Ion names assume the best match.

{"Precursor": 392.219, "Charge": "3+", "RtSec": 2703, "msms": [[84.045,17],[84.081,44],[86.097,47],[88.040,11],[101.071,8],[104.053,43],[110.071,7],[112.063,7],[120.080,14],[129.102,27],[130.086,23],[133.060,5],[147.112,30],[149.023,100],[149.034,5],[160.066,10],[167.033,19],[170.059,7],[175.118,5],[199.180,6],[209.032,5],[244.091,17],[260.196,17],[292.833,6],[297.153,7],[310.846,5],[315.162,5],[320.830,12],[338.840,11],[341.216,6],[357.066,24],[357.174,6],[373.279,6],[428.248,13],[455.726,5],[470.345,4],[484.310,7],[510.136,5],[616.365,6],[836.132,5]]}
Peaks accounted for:
| m/z | ion |
|---|---|
| 147.112 | y(1) +K |
| 260.196 | y(2) +I |
| 373.279 | y(3) +I |
| 616.365 | y(5) +DQ |
| 315.162 | b(3) +DKA |
| 428.248 | b(4) +L |
| 129.102 | y(1)-18 |
| 130.086 | y(1)-17 |
| 484.310 | y(4)-17 |
| 297.153 | b(3)-18 |
| 88.040 | a(1) |
| 357.174 | DQI internal |
| 84.045 | imm(Q-17) |
| 84.081 | imm(K-17) |
| 86.097 | imm(L/I) |
| 101.071 | imm(Q) |
| 104.053 | imm(M) |
First choice: DKALMDQIIK (0.99)
Share of listed intensity explained: 52%
Cleavages seen: 6 of 9
Organism: Nitrospira moscoviensis
Order not shown by the fragments: D1-A3, D6-Q7

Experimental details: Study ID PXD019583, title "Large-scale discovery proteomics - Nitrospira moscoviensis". Sample from Nitrospira moscoviensis. The peptides come from proteins digested with trypsin. Spectra were acquired on Q Exactive.